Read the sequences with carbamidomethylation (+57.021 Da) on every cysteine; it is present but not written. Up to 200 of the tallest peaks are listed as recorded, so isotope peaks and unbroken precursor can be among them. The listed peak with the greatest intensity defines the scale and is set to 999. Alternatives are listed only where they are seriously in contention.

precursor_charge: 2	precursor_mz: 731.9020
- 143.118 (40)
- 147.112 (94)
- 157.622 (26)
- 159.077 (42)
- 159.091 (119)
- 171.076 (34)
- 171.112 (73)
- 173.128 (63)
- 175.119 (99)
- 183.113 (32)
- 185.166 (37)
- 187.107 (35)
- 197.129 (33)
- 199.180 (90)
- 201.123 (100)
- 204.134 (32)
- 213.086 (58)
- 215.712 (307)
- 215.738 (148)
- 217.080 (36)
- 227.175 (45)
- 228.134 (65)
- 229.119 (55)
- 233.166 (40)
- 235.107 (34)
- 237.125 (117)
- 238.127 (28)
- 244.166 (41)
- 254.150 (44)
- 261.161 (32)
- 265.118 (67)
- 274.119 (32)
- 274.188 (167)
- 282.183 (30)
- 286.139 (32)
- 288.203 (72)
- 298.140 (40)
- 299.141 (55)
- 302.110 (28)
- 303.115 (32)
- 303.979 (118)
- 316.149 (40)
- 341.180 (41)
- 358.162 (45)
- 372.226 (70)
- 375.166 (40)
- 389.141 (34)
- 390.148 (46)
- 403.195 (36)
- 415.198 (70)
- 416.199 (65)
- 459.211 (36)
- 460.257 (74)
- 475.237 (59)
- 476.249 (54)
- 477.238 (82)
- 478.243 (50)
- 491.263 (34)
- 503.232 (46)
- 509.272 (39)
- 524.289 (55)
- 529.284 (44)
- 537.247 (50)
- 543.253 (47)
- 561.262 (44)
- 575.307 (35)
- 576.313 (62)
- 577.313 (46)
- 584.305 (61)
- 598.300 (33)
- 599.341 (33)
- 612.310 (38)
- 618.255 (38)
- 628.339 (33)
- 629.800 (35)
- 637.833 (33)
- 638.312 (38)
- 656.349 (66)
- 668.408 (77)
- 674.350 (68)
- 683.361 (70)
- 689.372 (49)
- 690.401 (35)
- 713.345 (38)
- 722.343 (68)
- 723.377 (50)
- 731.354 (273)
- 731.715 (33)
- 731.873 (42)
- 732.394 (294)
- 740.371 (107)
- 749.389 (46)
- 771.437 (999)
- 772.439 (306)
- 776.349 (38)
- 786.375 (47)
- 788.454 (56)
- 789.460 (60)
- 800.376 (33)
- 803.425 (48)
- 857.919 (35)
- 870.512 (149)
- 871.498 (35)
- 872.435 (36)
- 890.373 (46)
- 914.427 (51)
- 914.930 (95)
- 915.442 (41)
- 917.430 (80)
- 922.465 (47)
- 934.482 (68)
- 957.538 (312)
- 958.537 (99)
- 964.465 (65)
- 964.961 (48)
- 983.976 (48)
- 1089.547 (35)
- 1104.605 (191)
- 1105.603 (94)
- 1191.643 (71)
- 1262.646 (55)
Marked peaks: 771.437 [y(7)], 957.538 [y(9)], 772.439 [y(7) isotope], 1104.605 [y(10)], 274.188 [y(2)], 870.512 [y(8)], 175.119 [y(1)], 958.537 [y(9) isotope], 1105.603 [y(10) isotope], 171.112 [b(2)], 1191.643 [y(11)], 674.350 [b(7)-18], 476.249 [y(4)], 723.377 [p-17^2+], 254.150 [b(3)-18], 244.166 [a(3)], 341.180 [b(4)-18], 143.118 [a(2)], 459.211 [y(4)-17], 575.307 [y(5)], 637.833 [y(12)-18^2+]
Proposed sequence: IGTSFSVPVVSDVR
Estimated confidence: confident, 99%
Modified residues: none | Precursor error: +4.6 ppm | Share of listed intensity explained: 33% | Backbone bonds with an ion: 10 of 13 | Species: Bos taurus

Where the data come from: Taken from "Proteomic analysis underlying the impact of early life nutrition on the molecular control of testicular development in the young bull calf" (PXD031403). The material is from Bos taurus. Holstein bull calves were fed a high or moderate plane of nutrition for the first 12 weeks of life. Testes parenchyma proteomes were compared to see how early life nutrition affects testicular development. Sample details: material: testes parenchyma. Enzyme: trypsin. Note that the data were acquired on Q Exactive with HCD fragmentation.